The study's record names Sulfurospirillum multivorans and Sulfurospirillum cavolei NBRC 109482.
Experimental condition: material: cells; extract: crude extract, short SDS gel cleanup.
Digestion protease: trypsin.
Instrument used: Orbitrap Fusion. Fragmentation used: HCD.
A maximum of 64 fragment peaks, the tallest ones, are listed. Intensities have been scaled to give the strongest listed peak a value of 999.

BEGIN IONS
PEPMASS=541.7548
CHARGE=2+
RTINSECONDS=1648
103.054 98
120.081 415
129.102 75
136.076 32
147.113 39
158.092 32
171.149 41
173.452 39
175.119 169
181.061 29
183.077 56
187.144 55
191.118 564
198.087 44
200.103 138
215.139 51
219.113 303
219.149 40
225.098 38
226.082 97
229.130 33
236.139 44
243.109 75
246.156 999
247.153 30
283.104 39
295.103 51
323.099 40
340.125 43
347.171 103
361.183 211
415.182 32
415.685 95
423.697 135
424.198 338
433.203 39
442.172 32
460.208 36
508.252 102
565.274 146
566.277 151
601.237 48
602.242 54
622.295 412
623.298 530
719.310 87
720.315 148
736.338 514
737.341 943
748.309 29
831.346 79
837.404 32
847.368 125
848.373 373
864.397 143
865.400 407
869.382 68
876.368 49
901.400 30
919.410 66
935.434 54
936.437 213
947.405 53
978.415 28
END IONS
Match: FAQNGGFDAR [secure, 99%]
Modified residues: none
Elemental formula: C47H67N15O15
Theoretical neutral mass: 1081.4941 Da
Precursor mass error: +0.9 ppm
Share of listed intensity explained: 50%
Cleavages seen: 9 of 9
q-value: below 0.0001
From protein: SirA-like domain-containing protein (SMUL_2857, A0AA86AP47)
Precursor neutral mass: 1081.495 Da
Peak labels:
246.156: y2
191.118: a2
736.338: y7
120.081: F immonium
622.295: y6
219.113: b2
361.183: y3
175.119: y1
565.274: y5
864.397: y8
200.103: internal AQ
423.697: y8-H2O²⁺
847.368: y8-NH3
347.171: b3
508.252: y4
719.310: y7-NH3
243.109: internal QN
935.434: y9
229.130: y2-NH3
158.092: y1-NH3